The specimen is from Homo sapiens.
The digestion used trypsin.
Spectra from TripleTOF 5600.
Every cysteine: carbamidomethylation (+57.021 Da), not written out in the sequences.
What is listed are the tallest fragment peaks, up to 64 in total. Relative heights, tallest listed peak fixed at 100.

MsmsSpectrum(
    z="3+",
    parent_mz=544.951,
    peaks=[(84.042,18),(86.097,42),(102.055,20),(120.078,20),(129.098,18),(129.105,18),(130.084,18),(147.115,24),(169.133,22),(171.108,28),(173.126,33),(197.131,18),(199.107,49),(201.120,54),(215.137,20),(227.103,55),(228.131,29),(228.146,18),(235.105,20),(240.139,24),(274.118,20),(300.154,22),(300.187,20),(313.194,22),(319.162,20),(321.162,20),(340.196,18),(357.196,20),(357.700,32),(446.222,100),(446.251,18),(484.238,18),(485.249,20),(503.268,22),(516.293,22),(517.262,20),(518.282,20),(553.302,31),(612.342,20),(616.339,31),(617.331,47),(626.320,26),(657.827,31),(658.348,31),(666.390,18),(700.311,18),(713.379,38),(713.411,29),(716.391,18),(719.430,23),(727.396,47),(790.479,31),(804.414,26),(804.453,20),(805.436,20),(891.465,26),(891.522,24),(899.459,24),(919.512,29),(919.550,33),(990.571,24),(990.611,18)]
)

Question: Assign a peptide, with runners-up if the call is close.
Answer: LSVFSTVDAPVAPSDK (0.99)

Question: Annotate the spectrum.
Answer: 147.115 (y1), 446.222 (y4), 517.262 (y5), 616.339 (y6), 713.379 (y7), 357.196 (y7++), 899.459 (y9), 201.120 (b2), 300.187 (b3), 130.084 (y1-NH3), 300.154 (y6-NH3++), 617.331 (b6-H2O), 716.391 (b7-H2O), 173.126 (a2), 86.097 (Imm-L/I), 120.078 (Imm-F)